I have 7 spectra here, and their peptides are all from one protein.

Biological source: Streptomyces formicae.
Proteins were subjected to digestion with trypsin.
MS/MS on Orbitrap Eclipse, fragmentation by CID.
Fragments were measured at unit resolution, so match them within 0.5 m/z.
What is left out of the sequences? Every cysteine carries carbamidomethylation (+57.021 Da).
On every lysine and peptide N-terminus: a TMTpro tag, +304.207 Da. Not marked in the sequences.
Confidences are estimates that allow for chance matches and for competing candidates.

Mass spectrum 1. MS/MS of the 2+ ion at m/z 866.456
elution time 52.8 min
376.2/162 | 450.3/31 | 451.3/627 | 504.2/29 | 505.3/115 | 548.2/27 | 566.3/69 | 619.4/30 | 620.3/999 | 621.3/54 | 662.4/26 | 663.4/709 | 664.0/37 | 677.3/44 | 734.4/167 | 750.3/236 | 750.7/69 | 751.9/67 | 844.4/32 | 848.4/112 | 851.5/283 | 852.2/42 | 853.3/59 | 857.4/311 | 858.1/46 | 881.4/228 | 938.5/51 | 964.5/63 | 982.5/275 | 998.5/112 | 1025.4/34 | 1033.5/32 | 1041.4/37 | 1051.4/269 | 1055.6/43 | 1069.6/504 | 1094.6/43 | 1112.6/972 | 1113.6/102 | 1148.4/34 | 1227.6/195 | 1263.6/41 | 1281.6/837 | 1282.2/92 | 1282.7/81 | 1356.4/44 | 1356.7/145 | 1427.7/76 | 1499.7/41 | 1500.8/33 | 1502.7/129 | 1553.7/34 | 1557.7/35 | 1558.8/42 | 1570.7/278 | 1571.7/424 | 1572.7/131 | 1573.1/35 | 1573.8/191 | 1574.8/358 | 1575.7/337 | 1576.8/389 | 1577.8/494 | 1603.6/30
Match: AEDGGFTSPDK
Posterior probability: 99%
Labelled peaks: 620.3 -> b3, 1112.6 -> y8, 1281.6 -> b10, 663.4 -> y3, 451.3 -> y1, 1069.6 -> b8, 857.4 -> p-H2O²⁺, 851.5 -> y5, 982.5 -> b7, 1051.4 -> b8-H2O, 750.3 -> y4, 881.4 -> b6, 1227.6 -> y9, 734.4 -> b5, 376.2 -> b1, 1356.7 -> y10, 505.3 -> b2, 998.5 -> y6, 1113.6 -> y8+i, 566.3 -> y2, 964.5 -> b7-H2O, 621.3 -> b3+i, 677.3 -> b4, 1094.6 -> y8-H2O, 1055.6 -> y7, 1263.6 -> b10-H2O

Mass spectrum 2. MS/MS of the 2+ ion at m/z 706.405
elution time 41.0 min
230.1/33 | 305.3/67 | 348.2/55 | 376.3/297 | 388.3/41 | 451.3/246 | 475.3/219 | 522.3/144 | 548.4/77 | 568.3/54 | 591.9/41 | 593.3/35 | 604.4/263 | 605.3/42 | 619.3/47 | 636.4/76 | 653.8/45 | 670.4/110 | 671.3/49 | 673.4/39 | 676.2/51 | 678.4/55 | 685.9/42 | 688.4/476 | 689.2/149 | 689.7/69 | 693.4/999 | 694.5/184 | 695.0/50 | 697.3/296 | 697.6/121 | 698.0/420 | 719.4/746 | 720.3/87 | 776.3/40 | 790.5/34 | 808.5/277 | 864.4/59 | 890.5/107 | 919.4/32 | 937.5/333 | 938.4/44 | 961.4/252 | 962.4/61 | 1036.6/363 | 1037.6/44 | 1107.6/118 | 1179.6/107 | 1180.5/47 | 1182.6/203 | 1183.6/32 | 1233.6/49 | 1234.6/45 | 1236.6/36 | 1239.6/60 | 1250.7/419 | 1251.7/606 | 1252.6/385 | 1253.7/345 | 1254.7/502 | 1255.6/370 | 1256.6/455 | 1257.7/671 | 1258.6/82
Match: AVEDGNAK
Posterior probability: 99%
Labelled peaks: 693.4 -> y4, 719.4 -> b4, 1036.6 -> y7, 937.5 -> y6, 376.3 -> b1, 697.3 -> p-H2O²⁺, 808.5 -> y5, 604.4 -> b3, 961.4 -> b7, 451.3 -> y1, 475.3 -> b2, 694.5 -> y4+i, 522.3 -> y2, 890.5 -> b6, 720.3 -> b4+i, 636.4 -> y3, 962.4 -> b7+i, 348.2 -> a1, 619.3 -> y3-NH3, 1037.6 -> y7+i, 938.4 -> y6+i, 605.3 -> b3+i, 776.3 -> b5, 790.5 -> y5-H2O, 919.4 -> y6-H2O

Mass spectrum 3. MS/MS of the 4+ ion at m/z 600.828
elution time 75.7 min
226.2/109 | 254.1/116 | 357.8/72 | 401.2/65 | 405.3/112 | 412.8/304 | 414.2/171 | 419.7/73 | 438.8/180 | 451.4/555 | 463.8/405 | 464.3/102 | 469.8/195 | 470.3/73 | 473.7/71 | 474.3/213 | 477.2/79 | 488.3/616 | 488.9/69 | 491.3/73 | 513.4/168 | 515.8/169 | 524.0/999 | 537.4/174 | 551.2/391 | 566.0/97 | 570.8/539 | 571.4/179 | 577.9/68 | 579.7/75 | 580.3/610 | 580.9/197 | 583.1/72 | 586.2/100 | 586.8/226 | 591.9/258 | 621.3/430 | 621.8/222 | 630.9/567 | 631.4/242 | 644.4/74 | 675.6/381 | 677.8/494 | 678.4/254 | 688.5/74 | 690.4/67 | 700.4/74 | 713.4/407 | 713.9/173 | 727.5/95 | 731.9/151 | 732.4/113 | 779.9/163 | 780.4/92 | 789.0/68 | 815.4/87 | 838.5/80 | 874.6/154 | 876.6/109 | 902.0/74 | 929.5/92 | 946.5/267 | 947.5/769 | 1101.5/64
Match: ADLASGGVALTDSNPEFK
Posterior probability: 99%
Labelled peaks: 524.0 -> b9²⁺, 580.3 -> b10²⁺ or y2-H2O, 630.9 -> b11²⁺, 451.4 -> y1, 570.8 -> y7²⁺, 677.8 -> y9²⁺, 621.3 -> y8²⁺, 713.4 -> y10²⁺, 675.6 -> b4, 412.8 -> y4²⁺, 469.8 -> y5²⁺, 513.4 -> y6²⁺, 779.9 -> b14-H2O²⁺, 731.9 -> b13²⁺, 226.2 -> y1²⁺, 876.6 -> b7, 727.5 -> y3, 902.0 -> b16²⁺, 688.5 -> b12²⁺, 491.3 -> b2, 789.0 -> b14²⁺

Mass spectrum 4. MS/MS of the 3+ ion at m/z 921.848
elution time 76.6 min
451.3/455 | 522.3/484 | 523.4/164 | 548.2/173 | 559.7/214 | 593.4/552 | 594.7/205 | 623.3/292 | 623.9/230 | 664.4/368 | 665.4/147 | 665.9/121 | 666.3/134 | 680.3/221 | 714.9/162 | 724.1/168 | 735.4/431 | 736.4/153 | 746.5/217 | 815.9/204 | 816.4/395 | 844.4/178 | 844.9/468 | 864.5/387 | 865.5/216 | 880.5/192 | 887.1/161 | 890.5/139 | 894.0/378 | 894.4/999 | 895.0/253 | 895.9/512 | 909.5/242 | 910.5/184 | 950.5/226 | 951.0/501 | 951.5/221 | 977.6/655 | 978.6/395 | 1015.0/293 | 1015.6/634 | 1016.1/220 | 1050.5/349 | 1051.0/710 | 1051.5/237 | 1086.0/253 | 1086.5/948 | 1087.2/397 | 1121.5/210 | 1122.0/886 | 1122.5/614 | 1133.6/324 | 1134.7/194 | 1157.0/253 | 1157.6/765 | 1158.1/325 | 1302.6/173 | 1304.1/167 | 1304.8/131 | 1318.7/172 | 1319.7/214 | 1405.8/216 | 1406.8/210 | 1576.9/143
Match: GADVVYHAAGLSGQGVIEAAAAK
Posterior probability: 99%
Labelled peaks: 894.4 -> b16²⁺, 1086.5 -> b20²⁺, 1122.0 -> b21²⁺, 1157.6 -> b22²⁺, 1051.0 -> b19²⁺, 977.6 -> y7, 593.4 -> y3, 951.0 -> b17²⁺, 522.3 -> y2, 844.9 -> b15²⁺, 451.3 -> y1, 735.4 -> y5, 816.4 -> b14²⁺, 978.6 -> y7+i, 864.5 -> y6, 664.4 -> y4, 1133.6 -> y9, 1015.0 -> b18²⁺, 623.3 -> b10²⁺, 909.5 -> b6, 680.3 -> b11²⁺, 746.5 -> b5, 865.5 -> y6+i, 1405.8 -> y12, 1406.8 -> y12+i, 1134.7 -> y9+i, 548.2 -> b3, 1318.7 -> y11, 523.4 -> y2+i, 736.4 -> y5+i, 665.4 -> y4+i

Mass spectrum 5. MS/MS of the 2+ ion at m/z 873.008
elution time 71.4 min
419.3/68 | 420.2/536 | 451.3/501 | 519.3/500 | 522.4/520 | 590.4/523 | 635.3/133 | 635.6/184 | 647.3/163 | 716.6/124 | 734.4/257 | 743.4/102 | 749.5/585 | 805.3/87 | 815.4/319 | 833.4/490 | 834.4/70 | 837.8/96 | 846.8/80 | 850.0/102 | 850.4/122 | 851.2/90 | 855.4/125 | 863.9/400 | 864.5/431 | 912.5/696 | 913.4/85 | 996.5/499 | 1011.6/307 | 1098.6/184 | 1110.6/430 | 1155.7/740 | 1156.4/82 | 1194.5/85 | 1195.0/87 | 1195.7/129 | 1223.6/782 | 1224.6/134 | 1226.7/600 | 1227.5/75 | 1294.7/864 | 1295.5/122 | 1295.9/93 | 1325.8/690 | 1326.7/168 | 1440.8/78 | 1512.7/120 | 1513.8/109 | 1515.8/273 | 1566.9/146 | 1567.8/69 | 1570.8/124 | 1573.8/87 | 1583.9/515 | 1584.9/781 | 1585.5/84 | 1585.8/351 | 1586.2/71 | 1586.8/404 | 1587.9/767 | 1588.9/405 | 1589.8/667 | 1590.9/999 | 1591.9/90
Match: DVAGSVYNLAK
Posterior probability: 99%
Labelled peaks: 1294.7 -> b10, 1223.6 -> b9, 1155.7 -> y8, 912.5 -> y5, 1325.8 -> y10, 1226.7 -> y9, 749.5 -> y4, 420.2 -> b1, 590.4 -> b3, 522.4 -> y2, 451.3 -> y1, 519.3 -> b2, 996.5 -> b7, 833.4 -> b6, 864.5 -> p-H2O²⁺, 1110.6 -> b8, 815.4 -> b6-H2O, 1011.6 -> y6, 734.4 -> b5, 635.6 -> y3, 1098.6 -> y7, 1326.7 -> y10+i, 647.3 -> b4, 1224.6 -> b9+i, 1195.7 -> a9, 913.4 -> y5+i, 1227.5 -> y9+i, 834.4 -> b6+i

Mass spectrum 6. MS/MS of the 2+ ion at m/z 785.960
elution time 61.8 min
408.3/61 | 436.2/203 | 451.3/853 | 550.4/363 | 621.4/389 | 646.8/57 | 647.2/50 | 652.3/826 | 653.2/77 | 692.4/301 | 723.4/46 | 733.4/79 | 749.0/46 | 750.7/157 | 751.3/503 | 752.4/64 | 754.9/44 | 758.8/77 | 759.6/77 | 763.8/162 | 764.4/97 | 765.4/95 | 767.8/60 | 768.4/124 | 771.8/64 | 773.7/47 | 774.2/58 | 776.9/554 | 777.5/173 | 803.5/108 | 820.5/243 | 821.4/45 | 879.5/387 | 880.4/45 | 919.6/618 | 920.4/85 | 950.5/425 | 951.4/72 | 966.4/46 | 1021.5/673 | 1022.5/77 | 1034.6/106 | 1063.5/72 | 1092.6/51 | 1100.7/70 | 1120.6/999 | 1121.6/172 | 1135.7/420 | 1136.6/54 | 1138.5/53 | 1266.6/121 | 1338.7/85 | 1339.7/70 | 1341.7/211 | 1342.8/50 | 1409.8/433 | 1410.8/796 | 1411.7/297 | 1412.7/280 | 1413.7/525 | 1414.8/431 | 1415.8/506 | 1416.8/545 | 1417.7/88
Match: MTDVQAAVK
Posterior probability: 99%
Labelled peaks: 1120.6 -> b8, 451.3 -> y1, 652.3 -> b3, 1021.5 -> b7, 919.6 -> y6, 776.9 -> p-H2O²⁺, 751.3 -> b4, 950.5 -> b6, 1135.7 -> y8, 621.4 -> y3, 879.5 -> b5, 550.4 -> y2, 692.4 -> y4, 820.5 -> y5, 436.2 -> b1, 1121.6 -> b8+i, 803.5 -> y5-NH3, 1034.6 -> y7, 920.4 -> y6+i, 733.4 -> b4-H2O, 653.2 -> b3+i, 1022.5 -> b7+i, 951.4 -> b6+i, 752.4 -> b4+i, 408.3 -> a1, 1136.6 -> y8+i, 1092.6 -> a8, 723.4 -> a4, 880.4 -> b5+i, 821.4 -> y5+i

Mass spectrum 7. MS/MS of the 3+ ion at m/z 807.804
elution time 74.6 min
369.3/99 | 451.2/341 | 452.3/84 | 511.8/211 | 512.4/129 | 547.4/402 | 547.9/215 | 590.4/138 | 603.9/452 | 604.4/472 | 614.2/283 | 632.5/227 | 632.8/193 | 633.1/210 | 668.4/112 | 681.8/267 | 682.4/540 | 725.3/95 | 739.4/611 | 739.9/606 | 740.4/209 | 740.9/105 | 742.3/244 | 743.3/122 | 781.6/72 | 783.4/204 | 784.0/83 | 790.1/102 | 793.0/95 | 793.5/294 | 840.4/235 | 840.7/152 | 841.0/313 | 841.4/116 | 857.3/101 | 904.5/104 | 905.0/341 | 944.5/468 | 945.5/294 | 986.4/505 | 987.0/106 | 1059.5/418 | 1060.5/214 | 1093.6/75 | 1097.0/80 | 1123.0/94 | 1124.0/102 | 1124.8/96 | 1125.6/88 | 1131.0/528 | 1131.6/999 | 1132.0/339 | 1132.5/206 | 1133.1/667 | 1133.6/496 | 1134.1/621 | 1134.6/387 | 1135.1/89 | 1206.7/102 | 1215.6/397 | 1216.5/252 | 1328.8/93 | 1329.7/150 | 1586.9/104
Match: KVWAIGVDSDQYK
Posterior probability: 99%
Labelled peaks: 739.4 -> b8²⁺, 682.4 -> b7²⁺, 986.4 -> b12²⁺, 944.5 -> y5, 603.9 -> b5²⁺, 1059.5 -> y6, 547.4 -> b4²⁺, 1215.6 -> y8, 451.2 -> y1, 905.0 -> b11²⁺, 793.5 -> y11²⁺, 945.5 -> y5+i, 614.2 -> y2, 1216.5 -> y8+i, 742.3 -> y3, 632.5 -> b6²⁺, 1060.5 -> y6+i, 511.8 -> b3²⁺, 783.4 -> b9²⁺, 840.7 -> b10²⁺, 743.3 -> y3+i, 1206.7 -> b5, 857.3 -> y4, 369.3 -> b1²⁺, 725.3 -> y3-NH3, 1328.8 -> y9, 452.3 -> y1+i, 1093.6 -> b4

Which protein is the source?
Nucleoside ABC transporter, periplasmic nucleoside-binding protein (KY5_5018, A0A291QET9).

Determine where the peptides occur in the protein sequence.
AEDGGFTSPDK (207-217), GADVVYHAAGLSGQGVIEAAAAK (229-251), KVWAIGVDSDQYK (252-264), DVAGSVYNLAK (282-292), AVEDGNAK (293-300), ADLASGGVALTDSNPEFK (306-323), MTDVQAAVK (325-333).

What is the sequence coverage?
They account for 93 of the protein's 350 residues (27%).